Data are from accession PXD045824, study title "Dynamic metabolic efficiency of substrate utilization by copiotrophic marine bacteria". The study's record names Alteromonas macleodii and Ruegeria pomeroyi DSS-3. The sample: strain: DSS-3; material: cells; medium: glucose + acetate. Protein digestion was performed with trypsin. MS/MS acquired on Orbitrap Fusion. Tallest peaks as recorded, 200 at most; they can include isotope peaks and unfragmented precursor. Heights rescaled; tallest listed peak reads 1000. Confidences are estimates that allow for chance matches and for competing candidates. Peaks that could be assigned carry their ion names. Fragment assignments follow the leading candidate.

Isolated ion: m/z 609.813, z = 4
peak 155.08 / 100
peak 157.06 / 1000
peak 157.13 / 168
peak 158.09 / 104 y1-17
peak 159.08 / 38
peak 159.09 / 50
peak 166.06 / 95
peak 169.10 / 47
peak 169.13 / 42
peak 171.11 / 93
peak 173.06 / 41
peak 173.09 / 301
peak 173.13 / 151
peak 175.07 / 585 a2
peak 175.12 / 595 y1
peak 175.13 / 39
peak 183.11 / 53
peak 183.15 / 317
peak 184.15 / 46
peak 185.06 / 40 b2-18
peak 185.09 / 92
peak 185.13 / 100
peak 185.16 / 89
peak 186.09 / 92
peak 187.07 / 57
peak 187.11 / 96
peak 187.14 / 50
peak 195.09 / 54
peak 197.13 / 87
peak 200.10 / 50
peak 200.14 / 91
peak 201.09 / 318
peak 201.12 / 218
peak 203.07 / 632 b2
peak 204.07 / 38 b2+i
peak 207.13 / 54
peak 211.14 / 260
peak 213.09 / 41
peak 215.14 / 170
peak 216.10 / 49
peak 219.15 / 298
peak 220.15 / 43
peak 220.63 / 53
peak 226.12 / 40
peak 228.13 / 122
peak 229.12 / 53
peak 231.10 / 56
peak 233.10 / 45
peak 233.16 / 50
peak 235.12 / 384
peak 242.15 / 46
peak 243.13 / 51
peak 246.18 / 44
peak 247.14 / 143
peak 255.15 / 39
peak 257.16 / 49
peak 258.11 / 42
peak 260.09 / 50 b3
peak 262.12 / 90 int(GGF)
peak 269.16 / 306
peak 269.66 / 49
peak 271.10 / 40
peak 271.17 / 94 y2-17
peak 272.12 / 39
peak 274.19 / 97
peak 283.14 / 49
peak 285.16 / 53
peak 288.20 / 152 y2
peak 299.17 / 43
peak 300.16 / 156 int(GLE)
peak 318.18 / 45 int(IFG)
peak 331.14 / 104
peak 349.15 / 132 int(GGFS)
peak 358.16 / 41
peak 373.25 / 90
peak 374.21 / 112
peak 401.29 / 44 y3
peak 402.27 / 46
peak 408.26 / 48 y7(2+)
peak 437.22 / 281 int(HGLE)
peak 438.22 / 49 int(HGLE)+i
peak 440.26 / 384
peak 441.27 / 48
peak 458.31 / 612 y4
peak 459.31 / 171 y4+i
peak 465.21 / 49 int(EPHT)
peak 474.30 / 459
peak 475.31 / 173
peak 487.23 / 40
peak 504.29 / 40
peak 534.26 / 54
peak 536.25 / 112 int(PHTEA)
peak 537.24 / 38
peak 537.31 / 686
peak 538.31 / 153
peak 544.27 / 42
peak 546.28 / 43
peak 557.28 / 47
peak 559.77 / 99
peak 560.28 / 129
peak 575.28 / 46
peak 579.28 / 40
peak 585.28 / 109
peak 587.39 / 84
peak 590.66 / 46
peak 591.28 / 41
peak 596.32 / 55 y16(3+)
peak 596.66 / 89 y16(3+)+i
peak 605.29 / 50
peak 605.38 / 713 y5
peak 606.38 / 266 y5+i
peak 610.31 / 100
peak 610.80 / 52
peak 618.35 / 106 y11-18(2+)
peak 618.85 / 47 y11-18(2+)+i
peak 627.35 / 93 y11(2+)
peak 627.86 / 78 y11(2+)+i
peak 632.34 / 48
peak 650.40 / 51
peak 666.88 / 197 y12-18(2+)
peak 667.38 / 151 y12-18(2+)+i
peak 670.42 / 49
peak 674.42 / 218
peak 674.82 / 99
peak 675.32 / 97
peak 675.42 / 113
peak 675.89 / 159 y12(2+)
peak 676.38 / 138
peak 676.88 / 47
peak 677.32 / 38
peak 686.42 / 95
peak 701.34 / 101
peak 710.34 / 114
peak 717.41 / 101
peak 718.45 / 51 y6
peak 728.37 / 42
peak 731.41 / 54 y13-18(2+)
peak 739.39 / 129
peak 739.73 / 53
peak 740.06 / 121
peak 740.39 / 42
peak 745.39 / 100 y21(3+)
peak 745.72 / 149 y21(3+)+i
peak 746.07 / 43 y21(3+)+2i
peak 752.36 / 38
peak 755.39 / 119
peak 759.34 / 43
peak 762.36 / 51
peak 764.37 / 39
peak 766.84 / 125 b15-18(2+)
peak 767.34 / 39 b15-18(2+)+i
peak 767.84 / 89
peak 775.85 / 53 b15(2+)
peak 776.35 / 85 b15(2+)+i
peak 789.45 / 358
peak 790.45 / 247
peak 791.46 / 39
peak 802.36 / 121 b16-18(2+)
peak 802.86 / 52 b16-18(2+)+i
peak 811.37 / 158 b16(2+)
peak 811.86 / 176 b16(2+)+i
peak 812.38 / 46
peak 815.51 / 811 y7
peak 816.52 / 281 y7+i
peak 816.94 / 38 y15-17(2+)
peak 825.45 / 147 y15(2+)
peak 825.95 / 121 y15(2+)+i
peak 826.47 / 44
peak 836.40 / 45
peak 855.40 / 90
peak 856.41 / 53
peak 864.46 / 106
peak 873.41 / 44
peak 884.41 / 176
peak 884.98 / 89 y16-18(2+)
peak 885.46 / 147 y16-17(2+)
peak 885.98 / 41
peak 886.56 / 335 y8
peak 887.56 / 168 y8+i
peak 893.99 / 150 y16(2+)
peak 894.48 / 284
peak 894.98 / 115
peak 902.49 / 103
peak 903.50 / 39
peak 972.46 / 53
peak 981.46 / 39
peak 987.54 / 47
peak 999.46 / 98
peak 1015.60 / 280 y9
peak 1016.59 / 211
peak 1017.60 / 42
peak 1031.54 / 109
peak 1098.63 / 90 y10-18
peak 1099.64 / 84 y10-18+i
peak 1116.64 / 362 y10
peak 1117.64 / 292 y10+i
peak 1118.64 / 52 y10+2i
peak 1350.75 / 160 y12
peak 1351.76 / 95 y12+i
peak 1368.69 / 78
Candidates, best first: {"SDGGFSVHGLEPHTEAPIFGILR": 0.99}
Explained intensity: 43%
Source protein: type I site-specific deoxyribonuclease (hsdR, Q5LPW4)
Organism: Ruegeria pomeroyi
Stretches of unproven order: S1-D2, G4-V7, G9-E11